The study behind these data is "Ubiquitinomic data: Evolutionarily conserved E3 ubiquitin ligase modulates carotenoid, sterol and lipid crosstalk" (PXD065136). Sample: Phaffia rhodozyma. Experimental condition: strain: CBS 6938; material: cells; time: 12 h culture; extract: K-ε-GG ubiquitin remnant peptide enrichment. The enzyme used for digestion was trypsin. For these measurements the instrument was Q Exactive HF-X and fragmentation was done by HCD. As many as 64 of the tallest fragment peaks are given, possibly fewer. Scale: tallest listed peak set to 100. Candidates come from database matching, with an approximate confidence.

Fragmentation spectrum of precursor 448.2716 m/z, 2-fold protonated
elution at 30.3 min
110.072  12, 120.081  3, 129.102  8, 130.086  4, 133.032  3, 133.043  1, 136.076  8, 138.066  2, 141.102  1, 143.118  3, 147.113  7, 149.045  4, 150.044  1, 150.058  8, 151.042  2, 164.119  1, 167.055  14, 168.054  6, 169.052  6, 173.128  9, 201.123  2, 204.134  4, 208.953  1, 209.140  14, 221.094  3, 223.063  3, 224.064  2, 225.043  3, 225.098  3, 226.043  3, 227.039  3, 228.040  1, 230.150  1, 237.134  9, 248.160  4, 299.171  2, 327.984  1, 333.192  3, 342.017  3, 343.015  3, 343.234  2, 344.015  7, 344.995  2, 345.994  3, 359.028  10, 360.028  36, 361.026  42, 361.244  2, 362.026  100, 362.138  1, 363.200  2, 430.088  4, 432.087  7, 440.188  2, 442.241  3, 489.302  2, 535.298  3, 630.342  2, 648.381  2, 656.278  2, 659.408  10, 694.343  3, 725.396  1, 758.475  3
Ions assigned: 147.11 -> y1; 248.16 -> y2; 361.24 -> y3; 489.30 -> y5; 659.41 -> y7; 758.48 -> y8; 237.13 -> b2; 535.30 -> b6; 648.38 -> b7; 129.10 -> y1-H2O; 130.09 -> y1-NH3; 230.15 -> y2-H2O; 343.23 -> y3-H2O; 209.14 -> a2; 110.07 -> immonium H
Best candidate: HVGIGALTK
Confidence: confident, 99%
Modifications: none | Molecular formula: C40H70N12O11 | Calculated mass: 894.5287 Da | Error: -0.1 ppm | Share of listed intensity explained: 20% | Cleavages seen: 6 of 8 | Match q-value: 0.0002 | Protein's organism: Phaffia rhodozyma | Residues whose order the peaks leave open: G3-I4, G5-A6